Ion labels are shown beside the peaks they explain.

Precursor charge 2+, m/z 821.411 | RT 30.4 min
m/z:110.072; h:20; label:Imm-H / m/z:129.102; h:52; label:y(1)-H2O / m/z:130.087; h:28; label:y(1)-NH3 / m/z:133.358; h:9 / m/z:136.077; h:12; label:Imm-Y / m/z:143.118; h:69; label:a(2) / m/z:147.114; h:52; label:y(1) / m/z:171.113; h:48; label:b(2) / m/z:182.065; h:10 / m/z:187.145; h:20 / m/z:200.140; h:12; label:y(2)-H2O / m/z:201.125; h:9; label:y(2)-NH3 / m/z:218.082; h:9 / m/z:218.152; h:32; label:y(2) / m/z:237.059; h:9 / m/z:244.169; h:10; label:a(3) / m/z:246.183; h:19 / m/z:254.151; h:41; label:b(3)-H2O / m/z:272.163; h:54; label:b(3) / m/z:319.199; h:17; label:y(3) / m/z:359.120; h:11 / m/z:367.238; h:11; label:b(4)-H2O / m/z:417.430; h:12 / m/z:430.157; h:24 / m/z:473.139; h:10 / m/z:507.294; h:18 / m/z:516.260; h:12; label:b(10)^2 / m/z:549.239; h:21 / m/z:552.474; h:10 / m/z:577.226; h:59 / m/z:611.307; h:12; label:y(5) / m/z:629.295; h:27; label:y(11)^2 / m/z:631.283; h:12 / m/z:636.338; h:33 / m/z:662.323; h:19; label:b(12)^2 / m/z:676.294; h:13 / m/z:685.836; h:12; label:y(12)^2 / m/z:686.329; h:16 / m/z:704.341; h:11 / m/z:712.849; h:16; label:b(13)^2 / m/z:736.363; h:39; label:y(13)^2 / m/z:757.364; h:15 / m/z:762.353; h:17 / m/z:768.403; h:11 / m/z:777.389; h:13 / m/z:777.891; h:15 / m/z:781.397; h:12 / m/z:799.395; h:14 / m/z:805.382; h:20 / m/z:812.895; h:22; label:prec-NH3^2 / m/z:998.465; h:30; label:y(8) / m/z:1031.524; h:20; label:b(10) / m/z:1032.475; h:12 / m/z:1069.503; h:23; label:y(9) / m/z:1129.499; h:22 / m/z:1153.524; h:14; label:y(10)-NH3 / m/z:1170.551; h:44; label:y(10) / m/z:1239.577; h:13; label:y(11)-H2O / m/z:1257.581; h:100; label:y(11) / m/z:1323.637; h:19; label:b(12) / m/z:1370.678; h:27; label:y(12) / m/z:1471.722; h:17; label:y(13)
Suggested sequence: GITISTAHVEYETAK plus a sodium ion in place of a proton (+21.982 Da), site not determined
Reliability: 90%
Protein match: Elongation factor Tu, mitochondrial (TUF1, P02992)
Protein positions: 96-110
Species: Saccharomyces cerevisiae
Measured neutral mass: 1640.807 Da

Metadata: The sample comes from Saccharomyces cerevisiae. The study screens AMPylated (and phosphorylated) proteins in yeast mitochondria from wild-type cells and cells lacking the SelO-family AMPylase Fmp40. Percoll-purified mitochondria from both strains were analysed label-free, alongside Trx3-myc pull-downs from both backgrounds. A role for Atp16 serine 29 modification in ATP synthase coupling was then tested with point mutants. Recorded for this sample: material: mitochondria; genotype: fmp40 deletion; method: Orbitrap Exploris 480, DDA positive mode. Cleaved with trypsin. The technique used to fragment the peptides was HCD.